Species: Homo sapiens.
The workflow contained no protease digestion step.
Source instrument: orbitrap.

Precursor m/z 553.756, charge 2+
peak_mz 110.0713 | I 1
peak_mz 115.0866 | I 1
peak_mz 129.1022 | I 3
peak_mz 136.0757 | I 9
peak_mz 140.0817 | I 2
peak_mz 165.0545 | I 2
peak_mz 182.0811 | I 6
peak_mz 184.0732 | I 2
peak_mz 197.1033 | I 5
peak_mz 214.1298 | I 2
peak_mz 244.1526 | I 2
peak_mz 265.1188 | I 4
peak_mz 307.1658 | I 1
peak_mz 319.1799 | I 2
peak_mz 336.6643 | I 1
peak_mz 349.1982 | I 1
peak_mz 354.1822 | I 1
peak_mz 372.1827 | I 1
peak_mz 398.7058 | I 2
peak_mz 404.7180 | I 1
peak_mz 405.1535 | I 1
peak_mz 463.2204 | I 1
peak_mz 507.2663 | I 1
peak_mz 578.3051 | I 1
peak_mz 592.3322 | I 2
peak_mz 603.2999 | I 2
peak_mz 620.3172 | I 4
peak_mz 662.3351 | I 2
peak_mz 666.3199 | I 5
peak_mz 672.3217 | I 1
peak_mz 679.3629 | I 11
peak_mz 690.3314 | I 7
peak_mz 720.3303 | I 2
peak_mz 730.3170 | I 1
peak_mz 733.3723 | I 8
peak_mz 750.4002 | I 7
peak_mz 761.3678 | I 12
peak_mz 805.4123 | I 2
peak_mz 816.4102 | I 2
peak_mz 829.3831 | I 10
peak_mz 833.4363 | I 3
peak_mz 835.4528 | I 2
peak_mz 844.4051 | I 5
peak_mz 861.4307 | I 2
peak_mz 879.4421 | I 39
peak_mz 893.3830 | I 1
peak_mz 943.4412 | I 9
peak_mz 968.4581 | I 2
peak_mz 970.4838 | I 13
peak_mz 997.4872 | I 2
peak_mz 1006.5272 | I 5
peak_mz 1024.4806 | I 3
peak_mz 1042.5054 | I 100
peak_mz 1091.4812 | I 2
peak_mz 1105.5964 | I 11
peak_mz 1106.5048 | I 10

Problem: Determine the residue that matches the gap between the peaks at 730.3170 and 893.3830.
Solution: The gap comes to 163.0660. The residue that fits is tyrosine (Y), residue mass 163.0633.

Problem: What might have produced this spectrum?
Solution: GRYSRSAM(+15.99)Y
Est. probability: 0.99
Not ruled out: none

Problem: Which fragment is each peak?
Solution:
- imm(Y), 136.0757
- y(1), 182.0811
- b(2)-NH3, 197.1033
- b(2), 214.1298
- y(2)-CH4SO, 265.1188
- a(3), 349.1982
- b(6)^2, 354.1822
- b(8)^2, 463.2204
- b(5)-NH3, 603.2999
- y(6)-CH4SO, 666.3199
- b(6)-NH3, 690.3314
- y(6), 730.3170
- b(7)-NH3, 761.3678
- y(7)-CH4SO, 829.3831
- b(8)-CH4SO, 861.4307
- y(7), 893.3830
- parent, 1106.5048